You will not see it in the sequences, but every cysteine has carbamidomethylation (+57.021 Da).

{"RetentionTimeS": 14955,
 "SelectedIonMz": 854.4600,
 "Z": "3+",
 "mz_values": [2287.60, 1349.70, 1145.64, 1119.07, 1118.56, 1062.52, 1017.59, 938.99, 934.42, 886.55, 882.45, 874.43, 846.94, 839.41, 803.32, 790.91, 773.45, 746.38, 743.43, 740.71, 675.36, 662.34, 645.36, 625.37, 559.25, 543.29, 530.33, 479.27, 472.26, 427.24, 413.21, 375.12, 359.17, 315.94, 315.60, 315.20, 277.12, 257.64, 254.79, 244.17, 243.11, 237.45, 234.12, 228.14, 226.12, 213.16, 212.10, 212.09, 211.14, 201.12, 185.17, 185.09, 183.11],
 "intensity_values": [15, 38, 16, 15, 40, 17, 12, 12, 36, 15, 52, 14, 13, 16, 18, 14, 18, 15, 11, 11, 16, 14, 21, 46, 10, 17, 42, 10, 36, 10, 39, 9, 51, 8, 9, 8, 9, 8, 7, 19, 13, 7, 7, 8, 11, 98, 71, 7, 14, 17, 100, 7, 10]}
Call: VILPN[Deamidated]FLANGGDGFQMIKDELLR
Chance of being right: 0.80
Also possible: VILPNFLANGGDGFQMIKDELLR as its M+1 isotope 0.15
Deamidation and a 13C precursor both add about 1 Da.
Protein's organism: Homo sapiens
Peaks accounted for for the leading candidate: 185.17 -> a2; 213.16 -> b2; 882.45 -> y16++; 530.33 -> y4; 1118.56 -> y20++; 645.36 -> y5; 773.45 -> y6; 1145.64 -> y9; 675.36 -> y11++; 886.55 -> y7; 211.14 -> int. LP; 846.94 -> y15++; 243.11 -> int. ANG; 938.99 -> y17++; 1017.59 -> y8

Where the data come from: The sample analysed here came from Homo sapiens. Experimental condition: material: colon mucosa biopsy (sigmoid); clinical group: healthy control; method: nanoLC C18, Q Exactive Plus, positive DDA, label-free. Digestion protease: trypsin. Fragmented by HCD.